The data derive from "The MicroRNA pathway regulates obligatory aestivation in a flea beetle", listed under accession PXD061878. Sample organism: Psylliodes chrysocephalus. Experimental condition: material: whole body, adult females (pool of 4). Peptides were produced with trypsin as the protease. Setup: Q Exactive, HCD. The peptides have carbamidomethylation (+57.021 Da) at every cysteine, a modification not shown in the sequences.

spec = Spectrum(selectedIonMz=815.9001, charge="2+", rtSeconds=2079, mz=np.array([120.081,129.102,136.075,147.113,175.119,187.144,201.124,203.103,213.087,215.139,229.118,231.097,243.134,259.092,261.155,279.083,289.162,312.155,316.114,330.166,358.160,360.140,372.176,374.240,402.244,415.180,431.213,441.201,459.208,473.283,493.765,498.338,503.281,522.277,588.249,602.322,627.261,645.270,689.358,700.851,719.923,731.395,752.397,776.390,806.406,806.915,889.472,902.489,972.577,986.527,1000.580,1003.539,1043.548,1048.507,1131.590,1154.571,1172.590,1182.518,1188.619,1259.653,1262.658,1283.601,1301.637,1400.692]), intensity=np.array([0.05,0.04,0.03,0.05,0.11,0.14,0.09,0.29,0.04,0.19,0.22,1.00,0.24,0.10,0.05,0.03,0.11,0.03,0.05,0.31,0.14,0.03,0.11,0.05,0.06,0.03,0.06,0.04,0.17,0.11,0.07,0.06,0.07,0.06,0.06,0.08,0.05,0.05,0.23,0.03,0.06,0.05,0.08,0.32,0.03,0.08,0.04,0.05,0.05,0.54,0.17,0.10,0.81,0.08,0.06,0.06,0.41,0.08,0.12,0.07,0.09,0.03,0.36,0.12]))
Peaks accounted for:
175.119 y1 +R
289.162 y2 +N
402.244 y3 +L
473.283 y4 +A
602.322 y5 +E
689.358 y6 +S
776.390 y7 +S
889.472 y8 +L
986.527 y9 +P
493.765 y9(2+)
1043.548 y10 +G
522.277 y10(2+)
1172.590 y11 +E
1301.637 y12 +E
1400.692 y13 +V
700.851 y13(2+)
231.097 b2 +TE
330.166 b3 +V
459.208 b4 +E
588.249 b5 +E
645.270 b6 +G
1154.571 y11-H2O
213.087 b2-H2O
312.155 b3-H2O
441.201 b4-H2O
627.261 b6-H2O
203.103 a2
431.213 a4
201.124 internal-LS
229.118 internal-EV
259.092 internal-EE
316.114 internal-EEG
358.160 internal-EVE
415.180 internal-VEEG
Peptide: TEVEEGPLSSEALNR
Estimated confidence: confident
PTMs: none
Elemental formula: C67H111N19O28
Precursor error: +0.6 ppm
Backbone bonds with an ion: 13 of 14
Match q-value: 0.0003
Protein match: Glycogen [starch] synthase (PSYICH_LOCUS8756, A0A9P0GFC7)
Location: 82-96
Taxon: Psylliodes chrysocephalus
Measured neutral mass: 1629.786 Da
Order not shown by the fragments: T1-E2